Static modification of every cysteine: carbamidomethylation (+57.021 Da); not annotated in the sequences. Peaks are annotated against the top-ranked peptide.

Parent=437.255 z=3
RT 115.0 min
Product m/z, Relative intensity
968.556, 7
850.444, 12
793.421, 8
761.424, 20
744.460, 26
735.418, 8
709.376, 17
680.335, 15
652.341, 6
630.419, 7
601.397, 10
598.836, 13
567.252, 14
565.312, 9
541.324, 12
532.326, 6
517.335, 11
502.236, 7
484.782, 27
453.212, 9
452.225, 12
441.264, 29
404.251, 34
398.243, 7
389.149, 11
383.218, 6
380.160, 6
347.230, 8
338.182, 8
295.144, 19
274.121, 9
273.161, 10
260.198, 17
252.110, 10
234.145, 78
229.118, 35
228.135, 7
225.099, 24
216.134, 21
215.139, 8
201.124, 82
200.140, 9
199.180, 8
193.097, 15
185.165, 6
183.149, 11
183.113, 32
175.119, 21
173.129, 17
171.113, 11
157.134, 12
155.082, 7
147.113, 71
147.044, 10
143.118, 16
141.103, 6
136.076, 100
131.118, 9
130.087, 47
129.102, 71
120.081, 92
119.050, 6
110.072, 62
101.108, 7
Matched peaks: 101.108 -> immonium K; 110.072 -> immonium H; 129.102 -> y(1)-H2O; 130.087 -> y(1)-NH3; 143.118 -> int(LG-CO); 147.113 -> y(1); 171.113 -> int(LG); 200.140 -> int(NL-CO); 201.124 -> a(2); 216.134 -> y(2)-H2O; 225.099 -> int(SH); 228.135 -> int(NL); 229.118 -> b(2); 234.145 -> y(2); 252.110 -> int(HN); 338.182 -> int(LSH); 347.230 -> y(3); 398.243 -> int(NLLG); 404.251 -> y(4); 441.264 -> y(8) 2+; 452.225 -> int(LSHN); 453.212 -> int(DLSH); 484.782 -> y(9) 2+; 517.335 -> y(5); 541.324 -> y(10) 2+; 598.836 -> y(11) 2+; 630.419 -> y(6); 652.341 -> a(6); 680.335 -> b(6); 744.460 -> y(7); 793.421 -> b(7); 968.556 -> y(9)
Leading candidate: LDLSHNLLGISK, probability 99%
Modified residues: none
Molecular formula: C58H100N16O18
Theoretical neutral mass: 1308.7402 Da
Share of listed intensity explained: 59%
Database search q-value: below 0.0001
Protein: LRRCT domain-containing protein (dma-1, Q22075)
Location: 284-295
Species: Caenorhabditis elegans
Residues whose order the peaks leave open: none

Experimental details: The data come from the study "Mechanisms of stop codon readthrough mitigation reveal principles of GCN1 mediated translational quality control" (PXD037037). Species listed for the study: Caenorhabditis elegans and Homo sapiens. Enzyme: trypsin. Fragmentation by HCD; spectra measured on Q Exactive HF.